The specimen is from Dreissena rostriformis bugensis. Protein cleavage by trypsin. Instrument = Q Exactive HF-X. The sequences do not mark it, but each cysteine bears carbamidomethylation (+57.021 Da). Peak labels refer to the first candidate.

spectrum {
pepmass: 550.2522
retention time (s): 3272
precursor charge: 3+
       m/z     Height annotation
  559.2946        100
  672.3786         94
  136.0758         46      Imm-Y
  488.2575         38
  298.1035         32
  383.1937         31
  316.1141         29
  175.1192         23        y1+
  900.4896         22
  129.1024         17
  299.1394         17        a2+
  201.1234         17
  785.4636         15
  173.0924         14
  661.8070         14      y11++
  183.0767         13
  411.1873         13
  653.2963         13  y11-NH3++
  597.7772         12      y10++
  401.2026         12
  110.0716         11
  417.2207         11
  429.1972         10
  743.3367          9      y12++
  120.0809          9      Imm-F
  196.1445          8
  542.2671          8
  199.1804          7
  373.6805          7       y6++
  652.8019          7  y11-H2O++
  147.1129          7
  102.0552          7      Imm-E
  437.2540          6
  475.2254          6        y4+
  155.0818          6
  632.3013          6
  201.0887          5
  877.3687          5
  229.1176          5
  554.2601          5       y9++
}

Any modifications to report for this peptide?
No modifications to list.

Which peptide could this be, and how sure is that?
YYQSFVDRDNGER
Estimated confidence: secure

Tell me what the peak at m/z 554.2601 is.
You are looking at y9++ at m/z 554.2601, which corresponds to the last 9 residues (FVDRDNGER), charge 2+.

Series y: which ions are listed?
y1, y4, y6, y9, y10, y11 and y12.